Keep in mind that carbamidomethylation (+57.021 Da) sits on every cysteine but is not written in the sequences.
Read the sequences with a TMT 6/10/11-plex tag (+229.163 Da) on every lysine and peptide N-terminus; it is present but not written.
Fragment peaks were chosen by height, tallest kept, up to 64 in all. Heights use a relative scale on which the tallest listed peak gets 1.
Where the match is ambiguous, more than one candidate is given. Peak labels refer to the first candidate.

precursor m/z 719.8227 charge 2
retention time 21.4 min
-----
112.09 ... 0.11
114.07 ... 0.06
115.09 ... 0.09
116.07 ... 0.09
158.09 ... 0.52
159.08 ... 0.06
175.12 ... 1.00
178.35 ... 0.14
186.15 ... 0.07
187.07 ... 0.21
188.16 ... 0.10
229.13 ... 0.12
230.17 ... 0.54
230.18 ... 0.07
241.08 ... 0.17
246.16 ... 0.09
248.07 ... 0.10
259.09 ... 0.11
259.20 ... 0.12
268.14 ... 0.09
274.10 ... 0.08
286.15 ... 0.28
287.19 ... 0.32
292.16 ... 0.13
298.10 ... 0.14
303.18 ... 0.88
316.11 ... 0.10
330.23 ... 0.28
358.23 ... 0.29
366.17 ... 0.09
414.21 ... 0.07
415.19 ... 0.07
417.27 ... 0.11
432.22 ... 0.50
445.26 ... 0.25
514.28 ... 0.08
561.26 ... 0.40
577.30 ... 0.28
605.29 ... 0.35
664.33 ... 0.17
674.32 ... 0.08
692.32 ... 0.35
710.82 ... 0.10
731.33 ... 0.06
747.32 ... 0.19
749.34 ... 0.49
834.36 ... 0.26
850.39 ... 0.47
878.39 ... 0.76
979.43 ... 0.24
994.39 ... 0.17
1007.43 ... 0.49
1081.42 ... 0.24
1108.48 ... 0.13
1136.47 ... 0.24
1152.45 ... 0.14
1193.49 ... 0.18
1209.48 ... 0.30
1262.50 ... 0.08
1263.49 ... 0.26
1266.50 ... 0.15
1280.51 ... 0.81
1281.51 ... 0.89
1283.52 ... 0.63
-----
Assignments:
- y1, 175.12
- y3, 303.18
- b7, 878.39
- tag ion, 230.17
- y1-NH3, 158.09
- y4, 432.22
- b6, 749.34
- b8, 1007.43
- a7, 850.39
- y5, 561.26
- b5, 692.32
- b4, 605.29
- b1, 287.19
- b2, 358.23
- a2, 330.23
- y3-NH3, 286.15
- a4, 577.30
- y8, 834.36
- b3, 445.26
- y10, 1081.42
- b9, 1136.47
- a8, 979.43
- GE internal, 187.07
- y7, 747.32
- b10, 1193.49
- y9, 994.39
- a5, 664.33
- EE-H2O internal, 241.08
- y11, 1152.45
- GEE-H2O internal, 298.10
- a9, 1108.48
- y2-NH3, 229.13
- a1, 259.20
- EE internal, 259.09
- a3, 417.27
- Imm-R-NH3, 112.09
- SC internal, 248.07
- GEE internal, 316.11
- parent-H2O 2+, 710.82
- y2, 246.16
- SGE internal, 274.10
- b5-H2O, 674.32
- y4-NH3, 415.19
- y4-H2O, 414.21
- b6-H2O, 731.33
- AS internal, 159.08
Possible peptides:
1. GASCSGEEEGAR: 0.99
Molecular formula: C52[13C]4H92N17[15N]O24S | Calculated mass: 1437.6357 Da | Precursor error: -3.4 ppm | Intensity explained: 75% | Bonds covered: 11 of 11 | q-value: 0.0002 | Protein's organism: Mus musculus | Order not fixed by the main ion series: none

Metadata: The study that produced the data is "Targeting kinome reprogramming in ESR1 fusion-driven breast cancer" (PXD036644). Species listed for the study: Homo sapiens and Mus musculus. The digestion used trypsin. Tandem mass spectra were obtained on LTQ Orbitrap by means of HCD fragmentation.